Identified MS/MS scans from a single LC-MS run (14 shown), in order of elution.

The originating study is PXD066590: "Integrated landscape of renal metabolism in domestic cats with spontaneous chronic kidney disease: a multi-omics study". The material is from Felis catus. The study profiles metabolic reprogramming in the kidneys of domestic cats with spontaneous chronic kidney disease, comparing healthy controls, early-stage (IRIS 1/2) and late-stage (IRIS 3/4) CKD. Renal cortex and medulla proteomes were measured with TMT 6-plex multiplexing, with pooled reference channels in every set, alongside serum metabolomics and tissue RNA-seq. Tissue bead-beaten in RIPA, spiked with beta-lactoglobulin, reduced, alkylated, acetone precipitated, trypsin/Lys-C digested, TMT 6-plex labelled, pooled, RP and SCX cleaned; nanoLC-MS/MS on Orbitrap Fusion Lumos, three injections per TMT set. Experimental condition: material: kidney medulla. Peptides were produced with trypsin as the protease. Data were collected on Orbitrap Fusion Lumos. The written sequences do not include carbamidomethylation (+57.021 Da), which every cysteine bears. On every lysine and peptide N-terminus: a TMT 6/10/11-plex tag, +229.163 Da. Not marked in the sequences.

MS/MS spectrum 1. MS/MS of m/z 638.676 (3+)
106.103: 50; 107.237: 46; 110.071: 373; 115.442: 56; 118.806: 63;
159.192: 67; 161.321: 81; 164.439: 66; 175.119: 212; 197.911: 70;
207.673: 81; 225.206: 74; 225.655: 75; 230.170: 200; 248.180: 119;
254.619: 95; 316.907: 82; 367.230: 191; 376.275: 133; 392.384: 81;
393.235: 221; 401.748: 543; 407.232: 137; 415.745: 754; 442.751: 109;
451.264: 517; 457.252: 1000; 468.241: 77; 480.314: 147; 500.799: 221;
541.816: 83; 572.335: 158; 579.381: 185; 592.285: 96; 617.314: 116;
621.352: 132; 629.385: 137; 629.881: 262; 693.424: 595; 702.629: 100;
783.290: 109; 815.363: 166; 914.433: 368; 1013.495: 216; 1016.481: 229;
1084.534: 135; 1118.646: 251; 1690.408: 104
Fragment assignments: 175.119 [y1]; 457.252 [y4]; 815.363 [y7]; 914.433 [y8]; 1013.495 [y9]; 1084.534 [y10]; 367.230 [b1]; 480.314 [b2]; 579.381 [b3]; 693.424 [b4]; 415.745 [b5(2+)]; 451.264 [b6(2+)]; 500.799 [b7(2+)]; 407.232 [b5-NH3(2+)]; 442.751 [b6-NH3(2+)]; 541.816 [b8-NH3(2+)]; 110.071 [H immonium]; 230.170 [tag ion]
Matches: {"HIVNHAVVNEDPNAR": 0.99}
Chemical formula: C79[13C]4H133N26[15N]O25; Intensity explained: 60%; Bonds covered: 10 of 14; Taxon: Felis catus

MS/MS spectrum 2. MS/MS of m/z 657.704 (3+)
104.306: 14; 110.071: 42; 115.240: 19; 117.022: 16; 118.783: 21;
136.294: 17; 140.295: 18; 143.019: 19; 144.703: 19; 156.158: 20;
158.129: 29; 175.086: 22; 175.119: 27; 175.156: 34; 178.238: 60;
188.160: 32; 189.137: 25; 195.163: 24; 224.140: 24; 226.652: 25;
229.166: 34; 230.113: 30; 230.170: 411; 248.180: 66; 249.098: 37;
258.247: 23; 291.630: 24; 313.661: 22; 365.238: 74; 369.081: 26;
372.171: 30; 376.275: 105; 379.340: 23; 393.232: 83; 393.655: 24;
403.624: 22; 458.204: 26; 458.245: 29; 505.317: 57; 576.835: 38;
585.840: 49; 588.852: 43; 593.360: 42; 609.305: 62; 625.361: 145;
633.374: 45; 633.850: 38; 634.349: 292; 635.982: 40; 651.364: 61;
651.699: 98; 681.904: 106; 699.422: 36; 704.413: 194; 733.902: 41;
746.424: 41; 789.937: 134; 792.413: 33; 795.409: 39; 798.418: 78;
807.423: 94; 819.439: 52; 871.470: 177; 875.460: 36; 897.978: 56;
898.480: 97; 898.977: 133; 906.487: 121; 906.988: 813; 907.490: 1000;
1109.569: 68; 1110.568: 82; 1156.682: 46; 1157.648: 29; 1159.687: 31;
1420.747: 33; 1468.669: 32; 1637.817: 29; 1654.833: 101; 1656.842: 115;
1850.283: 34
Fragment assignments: 376.275 [y1]; 505.317 [y2]; 633.374 [y3]; 704.413 [y4]; 819.439 [y5]; 588.852 [y6(2+)]; 681.904 [y8(2+)]; 746.424 [y9(2+)]; 789.937 [y10(2+)]; 393.232 [b1]; 609.305 [b3]; 795.409 [b5]; 576.835 [b6(2+)]; 634.349 [b7(2+)]; 733.902 [b9(2+)]; 798.418 [b10(2+)]; 365.238 [a1]; 651.699 [precursor-H2O(3+)]; 230.170 [tag ion]
Matches: {"YSESVKDAQEK": 0.99}
Chemical formula: C78[13C]12H146N17[15N]3O28; Intensity explained: 31%; Bonds covered: 9 of 10; Taxon: Felis catus

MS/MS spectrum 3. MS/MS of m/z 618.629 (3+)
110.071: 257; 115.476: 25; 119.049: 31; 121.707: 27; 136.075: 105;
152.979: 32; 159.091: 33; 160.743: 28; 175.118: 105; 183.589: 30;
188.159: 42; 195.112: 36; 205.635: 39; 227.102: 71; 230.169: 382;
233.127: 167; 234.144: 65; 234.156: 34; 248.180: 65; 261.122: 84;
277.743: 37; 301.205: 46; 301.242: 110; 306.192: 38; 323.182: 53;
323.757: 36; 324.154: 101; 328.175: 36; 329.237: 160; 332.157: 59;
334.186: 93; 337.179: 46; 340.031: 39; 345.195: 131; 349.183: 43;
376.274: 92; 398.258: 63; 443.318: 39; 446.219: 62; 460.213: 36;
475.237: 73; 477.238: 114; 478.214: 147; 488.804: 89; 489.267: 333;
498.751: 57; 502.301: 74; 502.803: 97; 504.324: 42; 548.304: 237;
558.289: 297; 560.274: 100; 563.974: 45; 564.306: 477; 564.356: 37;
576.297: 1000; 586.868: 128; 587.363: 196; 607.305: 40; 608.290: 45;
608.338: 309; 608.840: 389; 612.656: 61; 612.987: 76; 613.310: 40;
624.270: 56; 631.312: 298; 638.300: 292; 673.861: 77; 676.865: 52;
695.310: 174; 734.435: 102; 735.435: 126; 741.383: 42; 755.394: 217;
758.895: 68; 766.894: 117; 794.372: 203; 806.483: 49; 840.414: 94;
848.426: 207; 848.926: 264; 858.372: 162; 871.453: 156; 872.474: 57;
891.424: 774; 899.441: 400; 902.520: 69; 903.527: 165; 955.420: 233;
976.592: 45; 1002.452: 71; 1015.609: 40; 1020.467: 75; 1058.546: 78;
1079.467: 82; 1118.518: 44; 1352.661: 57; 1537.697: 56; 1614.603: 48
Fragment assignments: 175.118 [y1]; 349.183 [y3]; 477.238 [y4]; 624.270 [y5]; 695.310 [y6]; 858.372 [y7]; 955.420 [y8]; 478.214 [y8(2+)]; 329.237 [b1]; 489.267 [b2]; 576.297 [b3]; 899.441 [b6]; 332.157 [y3-NH3]; 460.213 [y4-NH3]; 560.274 [y5-CH4SO]; 631.312 [y6-CH4SO]; 794.372 [y7-CH4SO]; 891.424 [y8-CH4SO]; 446.219 [y8-CH4SO(2+)]; 1020.467 [y9-CH4SO]; 558.289 [b3-H2O]; 301.242 [a1]; 548.304 [a3]; 871.453 [a6]; 324.154 [int(PPE)]; 136.075 [Y immonium]; 230.169 [tag ion]
Matches: {"VCSPPEPYAM(+15.99)QSSR": 0.99}
Chemical formula: C75[13C]4H125N20[15N]O26S2; Intensity explained: 47%; Bonds covered: 10 of 13; Taxon: Felis catus

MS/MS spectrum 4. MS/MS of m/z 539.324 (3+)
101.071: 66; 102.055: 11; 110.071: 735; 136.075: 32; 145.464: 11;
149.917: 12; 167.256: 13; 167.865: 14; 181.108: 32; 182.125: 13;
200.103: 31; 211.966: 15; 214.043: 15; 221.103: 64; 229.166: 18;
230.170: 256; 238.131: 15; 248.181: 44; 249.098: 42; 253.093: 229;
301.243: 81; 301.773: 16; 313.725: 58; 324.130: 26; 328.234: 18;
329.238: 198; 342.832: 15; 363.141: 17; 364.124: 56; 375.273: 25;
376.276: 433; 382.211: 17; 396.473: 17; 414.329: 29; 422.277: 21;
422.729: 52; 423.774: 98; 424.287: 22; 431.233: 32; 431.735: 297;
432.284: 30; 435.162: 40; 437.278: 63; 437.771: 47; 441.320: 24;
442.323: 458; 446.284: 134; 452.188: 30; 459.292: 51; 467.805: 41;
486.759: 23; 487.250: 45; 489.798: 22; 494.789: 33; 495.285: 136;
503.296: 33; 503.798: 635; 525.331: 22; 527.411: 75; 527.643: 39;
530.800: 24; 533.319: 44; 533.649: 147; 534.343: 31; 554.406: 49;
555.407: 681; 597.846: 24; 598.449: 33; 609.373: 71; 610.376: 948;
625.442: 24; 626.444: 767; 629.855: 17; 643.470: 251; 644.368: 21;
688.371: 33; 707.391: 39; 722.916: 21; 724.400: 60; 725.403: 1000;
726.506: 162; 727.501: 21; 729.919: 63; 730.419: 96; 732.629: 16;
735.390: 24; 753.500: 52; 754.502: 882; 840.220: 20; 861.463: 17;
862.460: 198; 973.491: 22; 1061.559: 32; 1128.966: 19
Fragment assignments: 376.276 [y1]; 610.376 [y3]; 725.403 [y4]; 862.460 [y5]; 431.735 [y5(2+)]; 1061.559 [y7]; 644.368 [y9(2+)]; 329.238 [b1]; 442.323 [b2]; 555.407 [b3]; 626.444 [b4]; 754.502 [b5]; 446.284 [b6(2+)]; 503.798 [b7(2+)]; 707.391 [y4-H2O]; 422.729 [y5-H2O(2+)]; 973.491 [y6-NH3]; 486.759 [y6-H2O(2+)]; 487.250 [y6-NH3(2+)]; 437.278 [b6-H2O(2+)]; 437.771 [b6-NH3(2+)]; 494.789 [b7-H2O(2+)]; 495.285 [b7-NH3(2+)]; 530.800 [b8-NH3(2+)]; 301.243 [a1]; 414.329 [a2]; 527.411 [a3]; 598.449 [a4]; 726.506 [a5]; 533.319 [precursor-H2O(3+)]; 533.649 [precursor-NH3(3+)]; 200.103 [int(AQ)]; 253.093 [int(HD)]; 324.130 [int(HDA)]; 452.188 [int(AQHD)]; 101.071 [Q immonium]; 110.071 [H immonium]; 136.075 [Y immonium]; 230.170 [tag ion]
Matches: {"VLIAQHDAYK": 0.99}
Chemical formula: C69[13C]8H124N16[15N]2O19; Intensity explained: 83%; Bonds covered: 8 of 9; Taxon: Felis catus

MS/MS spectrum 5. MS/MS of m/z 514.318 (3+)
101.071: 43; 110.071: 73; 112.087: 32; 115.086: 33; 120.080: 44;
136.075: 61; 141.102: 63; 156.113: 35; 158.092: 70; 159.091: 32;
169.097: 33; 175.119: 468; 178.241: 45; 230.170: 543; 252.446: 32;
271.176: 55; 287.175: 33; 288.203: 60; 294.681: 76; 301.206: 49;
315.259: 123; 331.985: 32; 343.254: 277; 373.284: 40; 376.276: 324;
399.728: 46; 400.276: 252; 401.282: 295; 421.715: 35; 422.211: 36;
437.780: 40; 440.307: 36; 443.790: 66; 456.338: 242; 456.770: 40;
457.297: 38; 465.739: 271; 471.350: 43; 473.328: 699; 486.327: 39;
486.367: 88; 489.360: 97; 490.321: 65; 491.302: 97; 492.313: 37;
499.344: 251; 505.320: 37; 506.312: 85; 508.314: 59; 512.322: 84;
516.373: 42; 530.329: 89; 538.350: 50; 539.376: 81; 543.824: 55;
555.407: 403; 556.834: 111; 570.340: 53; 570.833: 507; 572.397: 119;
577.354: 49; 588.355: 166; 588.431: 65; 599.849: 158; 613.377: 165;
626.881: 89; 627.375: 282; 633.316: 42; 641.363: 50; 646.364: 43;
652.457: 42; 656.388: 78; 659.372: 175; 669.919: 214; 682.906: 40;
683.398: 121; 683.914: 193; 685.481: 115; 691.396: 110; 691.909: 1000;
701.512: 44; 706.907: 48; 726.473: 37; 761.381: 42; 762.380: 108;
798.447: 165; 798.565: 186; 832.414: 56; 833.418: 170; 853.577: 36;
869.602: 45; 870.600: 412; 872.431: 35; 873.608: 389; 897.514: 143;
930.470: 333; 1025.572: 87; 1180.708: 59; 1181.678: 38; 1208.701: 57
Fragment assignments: 175.119 [y1]; 288.203 [y2]; 530.329 [y4]; 659.372 [y5]; 599.849 [y10(2+)]; 343.254 [b1]; 400.276 [b2]; 499.344 [b3]; 726.473 [b5]; 506.312 [b7(2+)]; 570.833 [b8(2+)]; 627.375 [b9(2+)]; 683.914 [b10(2+)]; 158.092 [y1-NH3]; 271.176 [y2-NH3]; 512.322 [y4-H2O]; 641.363 [y5-H2O]; 798.447 [y6-NH3]; 399.728 [y6-NH3(2+)]; 897.514 [y7-NH3]; 1025.572 [y8-NH3]; 315.259 [a1]; 471.350 [a3]; 508.314 [precursor-H2O(3+)]; 101.071 [Q immonium]; 112.087 [R-NH3 immonium]; 230.170 [tag ion]
Matches: {"LGVQVREELLR": 0.99}
Chemical formula: C65[13C]4H122N19[15N]O19; Intensity explained: 34%; Bonds covered: 9 of 10; Taxon: Felis catus

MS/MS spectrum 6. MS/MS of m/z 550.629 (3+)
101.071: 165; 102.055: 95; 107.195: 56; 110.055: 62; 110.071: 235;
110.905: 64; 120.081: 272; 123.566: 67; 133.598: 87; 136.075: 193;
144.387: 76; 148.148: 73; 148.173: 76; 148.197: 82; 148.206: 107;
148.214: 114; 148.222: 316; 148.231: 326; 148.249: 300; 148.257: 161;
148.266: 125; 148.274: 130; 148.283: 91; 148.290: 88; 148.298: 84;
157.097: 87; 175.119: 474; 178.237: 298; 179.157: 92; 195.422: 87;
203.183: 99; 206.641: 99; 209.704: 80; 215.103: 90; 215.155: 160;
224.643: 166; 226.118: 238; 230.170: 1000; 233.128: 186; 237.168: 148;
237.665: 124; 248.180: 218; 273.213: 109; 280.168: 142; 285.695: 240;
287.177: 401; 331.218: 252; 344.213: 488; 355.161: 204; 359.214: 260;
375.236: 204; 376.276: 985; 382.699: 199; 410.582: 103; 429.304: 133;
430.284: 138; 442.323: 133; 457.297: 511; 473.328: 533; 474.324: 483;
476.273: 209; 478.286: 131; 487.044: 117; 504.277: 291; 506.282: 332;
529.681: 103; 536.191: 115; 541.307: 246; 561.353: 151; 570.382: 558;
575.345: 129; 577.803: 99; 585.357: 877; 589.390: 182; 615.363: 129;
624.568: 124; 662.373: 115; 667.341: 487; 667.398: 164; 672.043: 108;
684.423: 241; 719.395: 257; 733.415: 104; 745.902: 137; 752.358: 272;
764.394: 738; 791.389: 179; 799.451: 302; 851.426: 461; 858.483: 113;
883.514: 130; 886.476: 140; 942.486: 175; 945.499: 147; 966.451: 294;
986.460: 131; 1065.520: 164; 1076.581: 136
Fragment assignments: 175.119 [y1]; 375.236 [y3]; 504.277 [y4]; 667.341 [y5]; 764.394 [y6]; 382.699 [y6(2+)]; 851.426 [y7]; 966.451 [y8]; 1065.520 [y9]; 344.213 [b1]; 457.297 [b2]; 585.357 [b3]; 684.423 [b4]; 799.451 [b5]; 886.476 [b6]; 667.398 [b4-NH3]; 429.304 [a2]; 858.483 [a6]; 101.071 [Q immonium]; 102.055 [E immonium]; 136.075 [Y immonium]; 230.170 [tag ion]
Matches: {"NIQVDSPYEISR": 0.99}
Chemical formula: C69[13C]4H117N18[15N]O24; Intensity explained: 36%; Bonds covered: 10 of 11; Taxon: Felis catus

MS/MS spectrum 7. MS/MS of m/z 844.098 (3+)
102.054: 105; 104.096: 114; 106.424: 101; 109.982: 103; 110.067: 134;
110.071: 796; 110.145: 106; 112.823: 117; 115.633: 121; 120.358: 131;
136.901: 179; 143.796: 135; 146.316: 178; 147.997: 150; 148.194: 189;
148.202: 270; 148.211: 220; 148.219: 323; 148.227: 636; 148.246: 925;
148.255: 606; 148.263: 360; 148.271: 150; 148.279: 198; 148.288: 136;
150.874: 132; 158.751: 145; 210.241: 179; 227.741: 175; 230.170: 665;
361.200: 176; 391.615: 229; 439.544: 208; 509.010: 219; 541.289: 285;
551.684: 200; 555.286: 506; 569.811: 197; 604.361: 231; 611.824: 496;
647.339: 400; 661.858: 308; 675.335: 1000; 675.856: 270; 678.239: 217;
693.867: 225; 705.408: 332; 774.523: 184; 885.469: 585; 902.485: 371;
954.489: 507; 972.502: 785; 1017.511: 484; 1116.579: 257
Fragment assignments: 604.361 [y3]; 705.408 [y4]; 675.335 [b4]; 885.469 [b6]; 972.502 [b7]; 555.286 [b8(2+)]; 611.824 [b9(2+)]; 675.856 [b10(2+)]; 902.485 [y7-CH4SO]; 1017.511 [y8-CH4SO]; 1116.579 [y9-CH4SO]; 954.489 [b7-H2O]; 647.339 [a4]; 110.071 [H immonium]; 230.170 [tag ion]
Matches: {"DCGIPLSHLQVDGGM(+15.99)TNNK": 0.90}
Chemical formula: C100[13C]8H178N28[15N]2O35S2; Intensity explained: 47%; Bonds covered: 8 of 18

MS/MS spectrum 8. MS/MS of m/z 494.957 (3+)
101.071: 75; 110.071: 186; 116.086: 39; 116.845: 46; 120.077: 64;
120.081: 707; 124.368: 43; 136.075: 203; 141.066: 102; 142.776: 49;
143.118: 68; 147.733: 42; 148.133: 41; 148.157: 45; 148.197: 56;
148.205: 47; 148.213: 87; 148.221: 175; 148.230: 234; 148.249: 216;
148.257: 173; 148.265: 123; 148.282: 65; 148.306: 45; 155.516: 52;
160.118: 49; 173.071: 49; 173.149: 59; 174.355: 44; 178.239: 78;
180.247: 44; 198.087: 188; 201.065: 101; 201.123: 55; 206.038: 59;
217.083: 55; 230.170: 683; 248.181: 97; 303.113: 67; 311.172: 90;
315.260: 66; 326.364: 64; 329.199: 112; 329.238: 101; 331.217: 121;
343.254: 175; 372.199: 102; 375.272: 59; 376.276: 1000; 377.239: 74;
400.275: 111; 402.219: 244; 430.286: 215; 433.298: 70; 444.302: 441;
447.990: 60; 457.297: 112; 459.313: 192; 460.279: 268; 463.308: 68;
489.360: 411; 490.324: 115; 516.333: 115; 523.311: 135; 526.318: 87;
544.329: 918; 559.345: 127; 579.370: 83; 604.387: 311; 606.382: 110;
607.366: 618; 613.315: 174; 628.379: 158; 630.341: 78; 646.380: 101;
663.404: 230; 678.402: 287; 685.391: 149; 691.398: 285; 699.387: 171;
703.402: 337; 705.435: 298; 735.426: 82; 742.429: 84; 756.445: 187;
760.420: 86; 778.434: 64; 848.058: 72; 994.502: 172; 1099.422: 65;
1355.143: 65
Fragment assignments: 376.276 [y1]; 489.360 [y2]; 604.387 [y3]; 705.435 [y4]; 343.254 [b1]; 430.286 [b2]; 544.329 [b3]; 691.398 [b4]; 778.434 [b5]; 994.502 [b7]; 526.318 [b3-H2O]; 760.420 [b5-H2O]; 315.260 [a1]; 516.333 [a3]; 663.404 [a4]; 120.081 [F immonium]; 230.170 [tag ion]
Matches: {"ISNFSTDIK": 0.99}
Chemical formula: C61[13C]8H113N13[15N]2O20; Intensity explained: 40%; Bonds covered: 8 of 8; Taxon: Felis catus

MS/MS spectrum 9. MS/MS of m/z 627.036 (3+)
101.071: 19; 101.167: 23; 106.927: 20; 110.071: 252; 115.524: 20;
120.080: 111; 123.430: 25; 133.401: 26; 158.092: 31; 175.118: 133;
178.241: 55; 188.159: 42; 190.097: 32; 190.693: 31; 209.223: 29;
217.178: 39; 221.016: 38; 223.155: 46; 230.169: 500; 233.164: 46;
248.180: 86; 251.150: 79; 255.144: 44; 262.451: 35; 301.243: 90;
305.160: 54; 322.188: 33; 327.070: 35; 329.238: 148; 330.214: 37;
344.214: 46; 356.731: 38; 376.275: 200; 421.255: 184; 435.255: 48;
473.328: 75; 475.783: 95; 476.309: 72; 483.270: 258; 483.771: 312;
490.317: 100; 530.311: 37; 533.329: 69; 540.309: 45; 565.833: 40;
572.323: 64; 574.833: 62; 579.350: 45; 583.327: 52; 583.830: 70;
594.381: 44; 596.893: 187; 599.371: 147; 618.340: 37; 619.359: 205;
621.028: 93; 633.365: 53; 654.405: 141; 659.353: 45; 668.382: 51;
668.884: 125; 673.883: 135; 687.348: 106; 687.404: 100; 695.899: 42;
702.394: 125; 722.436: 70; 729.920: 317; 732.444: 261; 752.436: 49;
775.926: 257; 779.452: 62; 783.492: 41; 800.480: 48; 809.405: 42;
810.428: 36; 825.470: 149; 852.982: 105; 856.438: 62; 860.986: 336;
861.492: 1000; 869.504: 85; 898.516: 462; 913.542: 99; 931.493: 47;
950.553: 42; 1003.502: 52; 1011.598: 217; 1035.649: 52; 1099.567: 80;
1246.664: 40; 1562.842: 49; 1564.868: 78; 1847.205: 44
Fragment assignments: 175.118 [y1]; 322.188 [y2]; 421.255 [y3]; 950.553 [y6]; 475.783 [y6(2+)]; 540.309 [y7(2+)]; 673.883 [y10(2+)]; 702.394 [y11(2+)]; 775.926 [y12(2+)]; 329.238 [b1]; 476.309 [b2]; 533.329 [b3]; 687.404 [b5]; 800.480 [b6]; 729.920 [b10(2+)]; 779.452 [b11(2+)]; 852.982 [b12(2+)]; 158.092 [y1-NH3]; 305.160 [y2-NH3]; 301.243 [a1]; 621.028 [precursor-H2O(3+)]; 530.311 [int(GKD)]; 659.353 [int(EGKD)]; 120.080 [F immonium]; 230.169 [tag ion]
Matches: {"VFGPGIEGKDVFR": 0.99}
Chemical formula: C82[13C]8H141N19[15N]2O22; Intensity explained: 30%; Bonds covered: 9 of 12; Taxon: Felis catus
Apparently also in the isolation window: LGAQLADLHLENK/3 at m/z 627.37, with 376.275 [y1]; 490.317 [y2]; 599.371 [b4]; 619.359 [y3]; 732.444 [y4]; 783.492 [b6]; 869.504 [y5]; 898.516 [b7]; 1011.598 [b8]

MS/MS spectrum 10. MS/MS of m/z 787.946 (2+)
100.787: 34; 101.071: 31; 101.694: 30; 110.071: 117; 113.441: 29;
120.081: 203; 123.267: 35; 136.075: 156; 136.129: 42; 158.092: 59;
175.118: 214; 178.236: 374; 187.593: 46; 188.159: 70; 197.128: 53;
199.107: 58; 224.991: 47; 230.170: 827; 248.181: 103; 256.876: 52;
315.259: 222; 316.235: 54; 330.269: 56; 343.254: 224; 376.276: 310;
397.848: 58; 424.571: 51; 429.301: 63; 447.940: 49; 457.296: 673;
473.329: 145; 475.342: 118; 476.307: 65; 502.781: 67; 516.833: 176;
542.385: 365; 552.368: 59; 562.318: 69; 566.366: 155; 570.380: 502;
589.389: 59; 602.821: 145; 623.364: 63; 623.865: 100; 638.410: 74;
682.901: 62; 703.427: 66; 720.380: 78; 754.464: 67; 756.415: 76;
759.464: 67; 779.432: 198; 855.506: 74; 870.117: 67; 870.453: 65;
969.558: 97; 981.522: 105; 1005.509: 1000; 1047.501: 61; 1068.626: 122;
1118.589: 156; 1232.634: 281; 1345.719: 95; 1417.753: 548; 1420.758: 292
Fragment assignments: 175.118 [y1]; 720.380 [y6]; 1005.509 [y9]; 1118.589 [y10]; 1232.634 [y11]; 343.254 [b1]; 457.296 [b2]; 570.380 [b3]; 754.464 [b5]; 855.506 [b6]; 969.558 [b7]; 1068.626 [b8]; 158.092 [y1-NH3]; 552.368 [b3-H2O]; 315.259 [a1]; 429.301 [a2]; 542.385 [a3]; 779.432 [precursor-NH3(2+)]; 120.081 [F immonium]; 230.170 [tag ion]
Matches: {"LNIPSTNVFANR": 0.99}
Chemical formula: C67[13C]4H116N19[15N]O20; Intensity explained: 54%; Bonds covered: 8 of 11; Taxon: Felis catus

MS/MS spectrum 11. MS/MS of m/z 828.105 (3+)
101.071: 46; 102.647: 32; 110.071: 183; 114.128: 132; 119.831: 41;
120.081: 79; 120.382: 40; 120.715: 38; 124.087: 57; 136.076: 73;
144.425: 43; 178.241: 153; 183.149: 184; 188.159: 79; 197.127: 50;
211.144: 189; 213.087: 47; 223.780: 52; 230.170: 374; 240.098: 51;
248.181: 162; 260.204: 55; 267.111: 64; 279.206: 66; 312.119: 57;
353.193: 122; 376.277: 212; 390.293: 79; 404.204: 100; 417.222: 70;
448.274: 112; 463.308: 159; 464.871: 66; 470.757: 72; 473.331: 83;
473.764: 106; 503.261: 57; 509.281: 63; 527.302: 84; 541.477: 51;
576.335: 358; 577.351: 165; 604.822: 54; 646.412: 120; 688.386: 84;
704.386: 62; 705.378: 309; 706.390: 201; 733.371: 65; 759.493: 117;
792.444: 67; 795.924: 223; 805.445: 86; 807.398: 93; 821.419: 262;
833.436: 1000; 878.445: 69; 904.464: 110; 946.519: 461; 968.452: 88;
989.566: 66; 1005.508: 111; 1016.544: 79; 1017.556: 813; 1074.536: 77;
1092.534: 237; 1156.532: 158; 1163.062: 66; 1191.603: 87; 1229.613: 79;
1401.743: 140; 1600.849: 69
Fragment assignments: 376.277 [y1]; 463.308 [y2]; 577.351 [y3]; 706.390 [y4]; 821.419 [y5]; 968.452 [y6]; 1156.532 [y8]; 733.371 [y11(2+)]; 448.274 [b2]; 576.335 [b3]; 705.378 [b4]; 833.436 [b5]; 946.519 [b6]; 1017.556 [b7]; 688.386 [y4-H2O]; 1005.508 [y7-CH4SO]; 1092.534 [y8-CH4SO]; 1191.603 [y9-CH4SO]; 1401.743 [y11-CH4SO]; 805.445 [a5]; 989.566 [a7]; 183.149 [int(PL-CO)]; 211.144 [int(PL)]; 101.071 [Q immonium]; 120.081 [F immonium]; 230.170 [tag ion]
Matches: {"FAQEQIAPLVSTM(+15.99)DENSK": 0.99}
Chemical formula: C102[13C]8H178N24[15N]2O36S; Intensity explained: 62%; Bonds covered: 13 of 17; Taxon: Felis catus

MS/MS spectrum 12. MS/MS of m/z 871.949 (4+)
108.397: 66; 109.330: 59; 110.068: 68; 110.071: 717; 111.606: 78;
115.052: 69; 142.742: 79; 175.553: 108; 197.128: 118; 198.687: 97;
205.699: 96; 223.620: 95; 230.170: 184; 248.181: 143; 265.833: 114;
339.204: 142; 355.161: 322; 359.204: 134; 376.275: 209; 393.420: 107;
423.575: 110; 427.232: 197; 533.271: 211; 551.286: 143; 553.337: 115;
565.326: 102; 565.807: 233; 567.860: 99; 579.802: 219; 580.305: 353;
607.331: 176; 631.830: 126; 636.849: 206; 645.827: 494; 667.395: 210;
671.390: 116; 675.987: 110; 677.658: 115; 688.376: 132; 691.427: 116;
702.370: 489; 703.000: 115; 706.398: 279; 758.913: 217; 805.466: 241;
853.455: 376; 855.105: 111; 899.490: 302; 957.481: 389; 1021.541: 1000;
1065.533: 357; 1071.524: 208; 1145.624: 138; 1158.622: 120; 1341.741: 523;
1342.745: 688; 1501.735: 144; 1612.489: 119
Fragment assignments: 359.204 [y3]; 957.481 [y8]; 1071.524 [y9]; 1501.735 [y13]; 853.455 [b5]; 427.232 [b5(2+)]; 1065.533 [b7]; 533.271 [b7(2+)]; 645.827 [b9(2+)]; 702.370 [b10(2+)]; 758.913 [b11(2+)]; 339.204 [int(PQL)]; 355.161 [int(PEQ)]; 551.286 [int(PDPQL)]; 110.071 [H immonium]; 230.170 [tag ion]
Matches: {"MQHLNPDPQLIPEQITTDINPECLVSPR": 0.90}
Chemical formula: C148[13C]4H247N40[15N]O48S2; Intensity explained: 38%; Bonds covered: 9 of 27; Taxon: Felis catus

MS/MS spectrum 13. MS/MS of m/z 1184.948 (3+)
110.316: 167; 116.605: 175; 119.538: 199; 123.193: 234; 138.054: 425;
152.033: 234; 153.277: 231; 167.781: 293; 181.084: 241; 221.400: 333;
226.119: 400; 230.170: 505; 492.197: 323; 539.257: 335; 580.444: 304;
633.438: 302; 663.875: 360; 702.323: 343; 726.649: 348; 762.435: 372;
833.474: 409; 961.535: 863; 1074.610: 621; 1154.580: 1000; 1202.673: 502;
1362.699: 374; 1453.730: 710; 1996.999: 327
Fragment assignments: 539.257 [y5]; 702.323 [y6]; 1154.580 [y10]; 1453.730 [y13]; 762.435 [b5]; 833.474 [b6]; 961.535 [b7]; 1074.610 [b8]; 1202.673 [b9]; 1362.699 [b10]; 226.119 [int(PQ)]; 230.170 [tag ion]
Matches: {"VTQFGAQLQCVTGPQAALGELPLEIYYGGSR": 0.90}
Chemical formula: C156[13C]4H251N40[15N]O48S; Intensity explained: 59%; Bonds covered: 10 of 30; Taxon: Felis catus

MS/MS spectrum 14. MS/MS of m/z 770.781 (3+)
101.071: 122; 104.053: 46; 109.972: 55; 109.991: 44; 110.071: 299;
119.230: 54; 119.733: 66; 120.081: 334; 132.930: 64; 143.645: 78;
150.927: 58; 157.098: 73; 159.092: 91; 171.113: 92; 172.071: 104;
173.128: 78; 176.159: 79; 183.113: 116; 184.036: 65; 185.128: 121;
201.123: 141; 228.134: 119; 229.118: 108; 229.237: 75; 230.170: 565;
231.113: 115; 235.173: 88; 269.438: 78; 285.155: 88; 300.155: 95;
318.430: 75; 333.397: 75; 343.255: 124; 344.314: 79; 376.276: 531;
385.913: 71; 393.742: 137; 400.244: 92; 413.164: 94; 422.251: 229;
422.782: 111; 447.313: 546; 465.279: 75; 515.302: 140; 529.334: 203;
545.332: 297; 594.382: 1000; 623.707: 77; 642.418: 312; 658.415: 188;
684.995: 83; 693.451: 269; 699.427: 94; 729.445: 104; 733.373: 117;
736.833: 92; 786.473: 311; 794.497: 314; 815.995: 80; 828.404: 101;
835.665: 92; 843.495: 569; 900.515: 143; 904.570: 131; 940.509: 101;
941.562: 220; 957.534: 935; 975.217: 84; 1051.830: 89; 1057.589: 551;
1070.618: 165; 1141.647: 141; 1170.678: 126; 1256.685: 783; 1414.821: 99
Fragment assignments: 376.276 [y1]; 447.313 [y2]; 594.382 [y3]; 693.451 [y4]; 794.497 [y5]; 941.562 [y6]; 343.255 [b1]; 529.334 [b2]; 642.418 [b3]; 729.445 [b4]; 843.495 [b5]; 900.515 [b6]; 957.534 [b7]; 1070.618 [b8]; 1141.647 [b9]; 1256.685 [b10]; 940.509 [b7-NH3]; 171.113 [int(GL)]; 172.071 [int(NG)]; 173.128 [int(IS-CO)]; 183.113 [int(IS-H2O)]; 185.128 [int(LA)]; 201.123 [int(IS)]; 228.134 [int(GGL)]; 229.118 [int(DI)]; 300.155 [int(LAD)]; 120.081 [F immonium]; 159.092 [W immonium]; 230.170 [tag ion]
Matches: {"IWISNGGLADIFTVFAK": 0.99}
Chemical formula: C105[13C]8H174N22[15N]2O27; Intensity explained: 61%; Bonds covered: 16 of 16; Taxon: Felis catus